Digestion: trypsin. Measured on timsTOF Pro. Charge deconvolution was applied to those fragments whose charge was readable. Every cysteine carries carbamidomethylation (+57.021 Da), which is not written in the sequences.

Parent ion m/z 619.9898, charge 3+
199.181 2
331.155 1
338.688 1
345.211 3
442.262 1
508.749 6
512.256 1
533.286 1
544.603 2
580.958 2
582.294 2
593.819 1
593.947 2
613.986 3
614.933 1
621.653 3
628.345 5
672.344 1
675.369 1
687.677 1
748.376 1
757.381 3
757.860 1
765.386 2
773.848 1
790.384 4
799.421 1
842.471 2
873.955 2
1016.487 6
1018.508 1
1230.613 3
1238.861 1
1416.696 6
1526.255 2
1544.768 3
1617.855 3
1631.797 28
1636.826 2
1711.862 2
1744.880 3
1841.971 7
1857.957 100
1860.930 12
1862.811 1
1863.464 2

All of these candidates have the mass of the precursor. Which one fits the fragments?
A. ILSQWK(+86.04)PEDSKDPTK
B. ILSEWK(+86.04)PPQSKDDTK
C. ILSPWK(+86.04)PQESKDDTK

ILSQWK(+86.04)PEDSKDPTK, labeled A.

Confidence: 0.90
Peak assignments:
a2	199.181
y3	345.211
b4	442.262
y9^2	508.749
y13^3	544.603
y14^3	582.294
precursor-H2O^3	613.986
b5	628.345
y6	675.369
b12-H2O^2	748.376
b12^2	757.381
y7	790.384
b6	842.471
y9	1016.487
y10	1230.613
y11	1416.696
y12	1544.768
y13	1631.797
b14	1711.862
y14	1744.880
precursor	1857.957